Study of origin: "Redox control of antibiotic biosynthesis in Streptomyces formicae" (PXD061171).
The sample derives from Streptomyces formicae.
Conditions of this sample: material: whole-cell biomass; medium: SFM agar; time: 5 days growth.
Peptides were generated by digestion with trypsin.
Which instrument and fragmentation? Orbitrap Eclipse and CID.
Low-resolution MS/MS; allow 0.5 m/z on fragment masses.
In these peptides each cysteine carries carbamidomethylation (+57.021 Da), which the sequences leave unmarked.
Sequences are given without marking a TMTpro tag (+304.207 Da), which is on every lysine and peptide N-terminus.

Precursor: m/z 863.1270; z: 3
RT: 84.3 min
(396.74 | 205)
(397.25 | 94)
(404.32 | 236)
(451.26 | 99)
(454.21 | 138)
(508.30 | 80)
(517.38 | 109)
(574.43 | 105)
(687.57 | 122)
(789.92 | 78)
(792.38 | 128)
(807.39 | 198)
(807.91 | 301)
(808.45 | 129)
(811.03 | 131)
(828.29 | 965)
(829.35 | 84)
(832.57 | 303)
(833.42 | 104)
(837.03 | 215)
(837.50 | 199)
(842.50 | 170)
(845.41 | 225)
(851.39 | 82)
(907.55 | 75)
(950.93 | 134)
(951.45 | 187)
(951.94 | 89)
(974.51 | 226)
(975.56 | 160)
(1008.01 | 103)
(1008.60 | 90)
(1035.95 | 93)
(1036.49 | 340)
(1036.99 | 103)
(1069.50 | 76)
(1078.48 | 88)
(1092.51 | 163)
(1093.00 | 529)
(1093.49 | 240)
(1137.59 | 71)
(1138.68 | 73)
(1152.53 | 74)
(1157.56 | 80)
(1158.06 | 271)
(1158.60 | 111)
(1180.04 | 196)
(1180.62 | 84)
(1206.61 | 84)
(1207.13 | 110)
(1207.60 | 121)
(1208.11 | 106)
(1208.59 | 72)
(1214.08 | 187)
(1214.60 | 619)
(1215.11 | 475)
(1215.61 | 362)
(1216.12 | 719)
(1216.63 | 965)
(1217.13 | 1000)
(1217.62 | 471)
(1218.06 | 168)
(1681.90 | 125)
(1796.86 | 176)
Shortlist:
1. VLGIGDDYWIEDDQGRK, 90%
Modified residues: only the fixed ones
Formula: C103[13C]14H181N25[15N]4O36
Calculated monoisotopic mass: 2586.3575 Da
Precursor mass error: +0.6 ppm
Matched intensity: 22%
Cleavages seen: 9 of 16
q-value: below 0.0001
Order taken from the database: G5-D7, W9-D12, Q14-R16
Peaks accounted for: 1093.00: y16++ | 1036.49: y15++ | 807.91: y10++ | 404.32: b1 | 974.51: b7 | 396.74: y4++ | 951.45: y13++ | 975.56: b7 iso1 | 454.21: y5++ | 792.38: y4 | 687.57: b4 | 517.38: b2 | 574.43: b3 | 451.26: y1 | 1069.50: b16++ | 907.55: y5 | 1137.59: b8